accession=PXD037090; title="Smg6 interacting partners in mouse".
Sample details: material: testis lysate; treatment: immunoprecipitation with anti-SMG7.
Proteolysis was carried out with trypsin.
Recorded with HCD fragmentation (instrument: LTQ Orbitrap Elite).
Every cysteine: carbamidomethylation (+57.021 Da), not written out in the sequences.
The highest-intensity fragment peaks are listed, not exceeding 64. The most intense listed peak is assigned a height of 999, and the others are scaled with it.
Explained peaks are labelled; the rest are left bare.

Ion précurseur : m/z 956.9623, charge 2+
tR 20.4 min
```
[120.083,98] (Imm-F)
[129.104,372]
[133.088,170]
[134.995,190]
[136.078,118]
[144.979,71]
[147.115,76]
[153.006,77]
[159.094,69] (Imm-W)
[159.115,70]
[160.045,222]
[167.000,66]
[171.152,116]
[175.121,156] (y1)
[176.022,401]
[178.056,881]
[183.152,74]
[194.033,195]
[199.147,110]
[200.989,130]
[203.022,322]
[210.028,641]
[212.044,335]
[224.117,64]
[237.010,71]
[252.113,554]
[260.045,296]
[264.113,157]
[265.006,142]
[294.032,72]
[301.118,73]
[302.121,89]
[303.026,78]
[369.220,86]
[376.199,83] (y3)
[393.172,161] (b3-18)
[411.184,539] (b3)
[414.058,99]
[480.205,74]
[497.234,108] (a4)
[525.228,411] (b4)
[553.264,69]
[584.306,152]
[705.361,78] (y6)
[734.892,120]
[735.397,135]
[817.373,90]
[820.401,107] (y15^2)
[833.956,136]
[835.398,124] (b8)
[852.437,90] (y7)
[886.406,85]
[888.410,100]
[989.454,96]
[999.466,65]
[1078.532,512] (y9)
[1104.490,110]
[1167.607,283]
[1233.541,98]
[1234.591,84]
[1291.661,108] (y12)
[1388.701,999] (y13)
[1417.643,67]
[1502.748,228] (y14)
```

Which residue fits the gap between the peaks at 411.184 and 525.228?
The residue matching the gap of 114.044 is asparagine (N), residue mass 114.043.

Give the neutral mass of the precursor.
M = (m/z − 1.00728) × 2 = 1911.910 Da.

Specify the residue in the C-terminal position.
R (arginine).

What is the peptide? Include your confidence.
SWHNPGGVPEFSIENSR (0.90)

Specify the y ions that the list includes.
y1, y3, y6, y7, y9, y12, y13, y14 and y15.

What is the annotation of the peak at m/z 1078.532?
The peak at m/z 1078.532 comes from y9, that is, the last 9 residues (PEFSIENSR), charge 1+.

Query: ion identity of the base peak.
mz=1388.701; ion=y13; description=the last 13 residues (PGGVPEFSIENSR), charge 1+

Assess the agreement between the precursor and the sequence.
The calculated m/z is 956.9505, so the error is +12.4 ppm.